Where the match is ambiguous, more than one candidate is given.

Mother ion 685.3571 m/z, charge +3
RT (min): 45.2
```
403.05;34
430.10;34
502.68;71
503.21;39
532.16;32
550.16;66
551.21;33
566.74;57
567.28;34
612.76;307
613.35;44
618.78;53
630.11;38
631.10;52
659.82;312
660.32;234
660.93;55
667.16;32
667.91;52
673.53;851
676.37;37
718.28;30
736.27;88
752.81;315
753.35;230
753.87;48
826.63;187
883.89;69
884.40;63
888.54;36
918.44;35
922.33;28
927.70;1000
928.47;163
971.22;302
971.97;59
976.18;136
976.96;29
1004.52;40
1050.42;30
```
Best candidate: LSSDFWGEKPNLSYIIGK
Certainty: high
Precursor mass error: -1.3 ppm | Intensity explained: 48% | Cleavages seen: 8 of 17 | From protein: Complement C3 (C3, P01024) | Residues: 1607-1624 | Protein's organism: Homo sapiens | Specificity: one end was not made by the enzyme
Matched peaks: 403.05 = b4, 532.16 = b5-H2O, 550.16 = b5, 566.74 = y10++, 659.82 = y12++, 718.28 = b6-H2O, 736.27 = b6, 752.81 = y13++, 826.63 = y14++, 883.89 = y15++, 922.33 = b8, 927.70 = y16++, 971.22 = y17++, 1004.52 = y9, 1050.42 = b9

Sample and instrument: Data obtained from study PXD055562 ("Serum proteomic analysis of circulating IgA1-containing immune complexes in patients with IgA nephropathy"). Derived from Homo sapiens. Proteins were digested with trypsin. Source instrument: LTQ Orbitrap Velos. MS2 resolution: low (0.5 m/z tolerance).